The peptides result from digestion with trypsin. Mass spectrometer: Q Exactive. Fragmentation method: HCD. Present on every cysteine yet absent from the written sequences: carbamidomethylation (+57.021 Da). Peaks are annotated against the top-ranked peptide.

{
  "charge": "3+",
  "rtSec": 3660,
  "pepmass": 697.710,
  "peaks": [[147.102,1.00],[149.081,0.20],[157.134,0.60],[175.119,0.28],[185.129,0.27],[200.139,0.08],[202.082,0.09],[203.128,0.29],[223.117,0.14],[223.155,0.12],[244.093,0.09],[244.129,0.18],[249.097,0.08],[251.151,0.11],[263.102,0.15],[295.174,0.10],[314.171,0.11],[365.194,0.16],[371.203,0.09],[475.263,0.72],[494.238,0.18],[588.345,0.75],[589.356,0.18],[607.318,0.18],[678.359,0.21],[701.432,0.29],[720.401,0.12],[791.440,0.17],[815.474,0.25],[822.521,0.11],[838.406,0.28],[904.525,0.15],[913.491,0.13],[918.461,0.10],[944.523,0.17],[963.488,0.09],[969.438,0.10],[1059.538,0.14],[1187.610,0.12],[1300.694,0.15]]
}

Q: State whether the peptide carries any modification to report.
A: No.

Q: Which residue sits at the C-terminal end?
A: Arginine, symbol R.

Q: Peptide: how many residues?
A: Length: 18 residues.

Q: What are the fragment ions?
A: 157.134 (a2+), 175.119 (y1+), 185.129 (b2+), 202.082 (internal SN), 223.155 (internal HI-CO), 244.093 (internal QD), 251.151 (internal HI), 314.171 (b3+), 365.194 (internal VQH), 371.203 (y3-NH3+), 475.263 (y4+), 494.238 (internal EVQH), 588.345 (y5+), 678.359 (b6+), 701.432 (y6+), 791.440 (b7+), 815.474 (y7+), 904.525 (b8+), 944.523 (y8+), 1059.538 (y9+), 1187.610 (y10+), 1300.694 (y11+)

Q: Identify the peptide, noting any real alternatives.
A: ALEVQHIIQDENLLSNVR
Estimated probability: 0.99